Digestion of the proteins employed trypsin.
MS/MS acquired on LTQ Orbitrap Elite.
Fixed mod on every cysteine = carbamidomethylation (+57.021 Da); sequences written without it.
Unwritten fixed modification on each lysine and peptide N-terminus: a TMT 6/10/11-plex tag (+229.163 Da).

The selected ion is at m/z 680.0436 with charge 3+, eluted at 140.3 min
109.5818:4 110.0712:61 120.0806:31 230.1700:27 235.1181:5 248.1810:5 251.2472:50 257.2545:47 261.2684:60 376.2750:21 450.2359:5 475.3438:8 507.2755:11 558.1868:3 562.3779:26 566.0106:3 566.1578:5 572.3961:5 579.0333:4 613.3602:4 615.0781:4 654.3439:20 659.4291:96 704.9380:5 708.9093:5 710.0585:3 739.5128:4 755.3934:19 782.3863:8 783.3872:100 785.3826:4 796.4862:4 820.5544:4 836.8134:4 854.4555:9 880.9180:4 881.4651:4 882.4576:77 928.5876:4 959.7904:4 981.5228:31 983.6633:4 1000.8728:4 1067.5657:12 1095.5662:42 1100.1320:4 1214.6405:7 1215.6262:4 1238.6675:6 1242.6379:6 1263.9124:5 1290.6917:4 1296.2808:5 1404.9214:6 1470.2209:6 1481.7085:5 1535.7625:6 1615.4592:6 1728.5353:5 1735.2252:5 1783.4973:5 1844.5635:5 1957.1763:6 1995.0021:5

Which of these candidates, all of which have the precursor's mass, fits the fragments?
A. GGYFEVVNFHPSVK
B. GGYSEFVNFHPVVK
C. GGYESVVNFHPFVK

The peptide is GGYFEVVNFHPSVK (A).

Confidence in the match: secure
Peak annotations:
y1: 376.2750
y2: 475.3438
y3: 562.3779
y4: 659.4291
y5: 796.4862
b3: 507.2755
b4: 654.3439
b5: 783.3872
b6: 882.4576
b7: 981.5228
b8: 1095.5662
b9: 1242.6379
b12^2+: 782.3863
a5: 755.3934
a6: 854.4555
a8: 1067.5657
a9: 1214.6405
int. HP: 235.1181
H immonium: 110.0712
F immonium: 120.0806
whole tag: 230.1700